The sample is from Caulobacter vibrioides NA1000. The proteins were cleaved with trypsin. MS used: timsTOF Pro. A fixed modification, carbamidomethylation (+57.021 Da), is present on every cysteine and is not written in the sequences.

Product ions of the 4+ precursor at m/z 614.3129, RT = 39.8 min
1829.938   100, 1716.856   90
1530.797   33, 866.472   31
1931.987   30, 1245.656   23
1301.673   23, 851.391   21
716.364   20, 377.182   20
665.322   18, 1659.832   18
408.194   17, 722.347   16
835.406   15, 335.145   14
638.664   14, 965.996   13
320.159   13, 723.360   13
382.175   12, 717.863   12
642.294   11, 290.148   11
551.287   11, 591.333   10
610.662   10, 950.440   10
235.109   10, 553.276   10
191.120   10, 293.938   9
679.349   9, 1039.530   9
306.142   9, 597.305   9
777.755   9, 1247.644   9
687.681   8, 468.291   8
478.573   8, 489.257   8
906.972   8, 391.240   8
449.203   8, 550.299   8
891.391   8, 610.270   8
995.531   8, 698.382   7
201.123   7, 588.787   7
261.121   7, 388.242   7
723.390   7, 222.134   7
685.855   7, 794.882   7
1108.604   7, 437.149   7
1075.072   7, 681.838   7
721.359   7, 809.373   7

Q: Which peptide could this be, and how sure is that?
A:
- AAYAFTLGEVEGHLEPATEALHK (firm, 99%)

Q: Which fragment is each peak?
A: y4 (468.291), y6 (698.382), y8 (866.472), y10 (1108.604), y11 (1245.656), y13^2+ (716.364), y14 (1530.797), y15 (1659.832), y16 (1716.856), y17 (1829.938), y18^2+ (965.996), y19^2+ (1039.530), b3 (306.142), b4 (377.182), b15^2+ (794.882), y9-18^2+ (489.257), b14-18^2+ (721.359), internal AY (235.109), internal AFT (320.159), internal YAF (382.175)